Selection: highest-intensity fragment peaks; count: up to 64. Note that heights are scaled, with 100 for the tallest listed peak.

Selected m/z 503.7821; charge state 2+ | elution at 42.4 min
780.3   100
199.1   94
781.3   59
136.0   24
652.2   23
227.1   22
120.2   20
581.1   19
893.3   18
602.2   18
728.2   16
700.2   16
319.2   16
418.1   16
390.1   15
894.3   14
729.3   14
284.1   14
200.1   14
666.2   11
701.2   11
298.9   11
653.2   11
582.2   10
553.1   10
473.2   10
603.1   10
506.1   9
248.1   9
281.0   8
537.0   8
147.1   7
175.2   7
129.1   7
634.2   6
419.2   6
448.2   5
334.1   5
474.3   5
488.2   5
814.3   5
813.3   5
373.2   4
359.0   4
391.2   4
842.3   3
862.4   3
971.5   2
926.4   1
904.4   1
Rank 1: LLGAFGEATK (99%)
Error: +0.1 ppm | Explained intensity: 54% | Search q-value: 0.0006 | Measured neutral mass: 1005.550 Da | Order not fixed by the main ion series: F5-G6
Marked peaks:
| m/z | ion |
|---|---|
| 780.3 | y8 |
| 199.1 | a2 |
| 781.3 | y8 isotope |
| 652.2 | y6 |
| 227.1 | b2 |
| 893.3 | y9 |
| 319.2 | y3 |
| 284.1 | b3 |
| 653.2 | y6 isotope |
| 248.1 | y2 |
| 147.1 | y1 |
| 129.1 | y1-H2O |
| 634.2 | y6-H2O |
| 448.2 | y4 |
| 488.2 | y5-NH3 |
| 842.3 | b9-H2O |

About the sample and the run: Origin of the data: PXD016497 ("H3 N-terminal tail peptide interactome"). The biological source of the sample is Xenopus laevis. Streptavidin beads carrying biotinylated H3.3 tail peptides incubated with interphase or mitotic egg extracts, washed, on-bead trypsin/LysC digestion, C18 StageTip desalting; RSLCnano nanoLC coupled to an Orbitrap Fusion Tribrid; Sequest HF search (Proteome Discoverer). Experimental condition: material: egg extract; extract: biotinylated H3.3 N-terminal tail peptide pull-down, streptavidin beads. Peptides were produced with trypsin as the protease. Frag. method: HCD. Fragment masses are of low resolution, good to about 0.5 m/z.